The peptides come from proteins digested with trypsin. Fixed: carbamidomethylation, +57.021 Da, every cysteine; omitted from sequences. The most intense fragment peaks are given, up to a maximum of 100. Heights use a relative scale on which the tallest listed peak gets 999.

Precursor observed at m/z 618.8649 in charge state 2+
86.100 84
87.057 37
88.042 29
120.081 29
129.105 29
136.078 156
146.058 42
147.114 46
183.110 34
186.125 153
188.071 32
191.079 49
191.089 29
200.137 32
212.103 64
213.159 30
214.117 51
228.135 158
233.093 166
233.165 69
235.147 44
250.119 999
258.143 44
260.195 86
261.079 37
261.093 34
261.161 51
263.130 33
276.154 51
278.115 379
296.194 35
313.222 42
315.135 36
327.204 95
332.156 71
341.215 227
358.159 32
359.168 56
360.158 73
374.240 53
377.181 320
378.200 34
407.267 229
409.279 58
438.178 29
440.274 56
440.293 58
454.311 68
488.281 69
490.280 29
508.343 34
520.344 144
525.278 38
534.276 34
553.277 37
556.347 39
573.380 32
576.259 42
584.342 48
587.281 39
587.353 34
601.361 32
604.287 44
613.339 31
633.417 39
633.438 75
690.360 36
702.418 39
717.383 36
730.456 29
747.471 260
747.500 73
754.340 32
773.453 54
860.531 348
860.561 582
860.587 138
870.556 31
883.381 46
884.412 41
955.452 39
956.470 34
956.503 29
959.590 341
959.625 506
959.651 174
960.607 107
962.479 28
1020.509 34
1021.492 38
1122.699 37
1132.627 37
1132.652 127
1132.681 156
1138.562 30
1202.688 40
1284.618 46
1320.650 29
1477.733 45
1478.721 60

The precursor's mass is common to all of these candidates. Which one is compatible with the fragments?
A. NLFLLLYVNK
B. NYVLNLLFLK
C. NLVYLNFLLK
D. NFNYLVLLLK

NYVLNLLFLK (B). Matched ions (b and y): 6 for A, 13 for B, 9 for C and 3 for D.

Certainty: very high, 99%
Ion assignments: 87.057 = a1, 120.081 = Imm-F, 136.078 = Imm-Y, 147.114 = y1, 200.137 = internal-LN-CO, 213.159 = internal-VL, 228.135 = internal-LN, 233.165 = internal-LF-CO, 250.119 = a2, 260.195 = y2, 261.161 = internal-LF, 278.115 = b2, 327.204 = internal-VLN, 341.215 = internal-LNL, 359.168 = b3-H2O, 360.158 = b3-NH3, 374.240 = y6^2, 377.181 = b3, 407.267 = y3, 488.281 = internal-NLLF, 520.344 = y4, 587.281 = b5-NH3, 633.438 = y5, 717.383 = b6, 730.456 = y6-NH3, 747.471 = y6, 860.561 = y7, 959.625 = y8, 1122.699 = y9